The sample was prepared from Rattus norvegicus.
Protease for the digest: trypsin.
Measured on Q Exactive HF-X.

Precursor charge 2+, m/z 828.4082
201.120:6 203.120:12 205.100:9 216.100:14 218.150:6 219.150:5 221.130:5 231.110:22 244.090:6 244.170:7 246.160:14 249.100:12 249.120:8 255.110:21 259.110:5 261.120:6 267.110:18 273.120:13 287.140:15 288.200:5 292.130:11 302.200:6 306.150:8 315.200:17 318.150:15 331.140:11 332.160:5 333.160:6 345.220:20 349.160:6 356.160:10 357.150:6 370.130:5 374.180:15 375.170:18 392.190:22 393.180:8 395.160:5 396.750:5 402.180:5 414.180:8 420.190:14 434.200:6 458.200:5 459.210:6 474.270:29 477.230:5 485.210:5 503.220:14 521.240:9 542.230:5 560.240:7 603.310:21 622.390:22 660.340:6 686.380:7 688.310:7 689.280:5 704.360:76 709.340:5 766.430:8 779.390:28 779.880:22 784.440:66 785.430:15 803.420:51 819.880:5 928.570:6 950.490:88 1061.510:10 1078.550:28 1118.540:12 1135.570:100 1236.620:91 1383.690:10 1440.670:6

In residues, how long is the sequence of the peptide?
The peptide has 16 residues.

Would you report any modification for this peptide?
No, there is none to report.

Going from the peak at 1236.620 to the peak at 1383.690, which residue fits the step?
Observed difference: 147.070. Matching residue: phenylalanine (F). Residue mass: 147.068.

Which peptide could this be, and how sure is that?
GASGFTGQFVTEEVAR
Chance of being right: 99%
Next best: none

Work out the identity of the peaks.
1135.570 y10 | 1236.620 y11 | 950.490 y8 | 704.360 y6 | 803.420 y7 | 474.270 y4 | 1078.550 y9 | 392.190 a5 | 603.310 y5 | 255.110 b4-18 | 345.220 y3 | 785.430 y7-18 | 420.190 b5 | 216.100 b3 | 503.220 b6-18 | 246.160 y2 | 273.120 b4 | 1118.540 y10-17 | 292.130 internal SGF | 1383.690 y12 | 1061.510 y9-17 | 521.240 b6 | 393.180 internal SGFT | 560.240 b7-18 | 688.310 b8-18 | 459.210 internal VTEE | 819.880 precursor-17(2+) | 689.280 b8-17 | 402.180 b5-18

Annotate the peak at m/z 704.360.
The identity of the m/z 704.360 peak is y6: the last 6 residues (TEEVAR), charge 1+.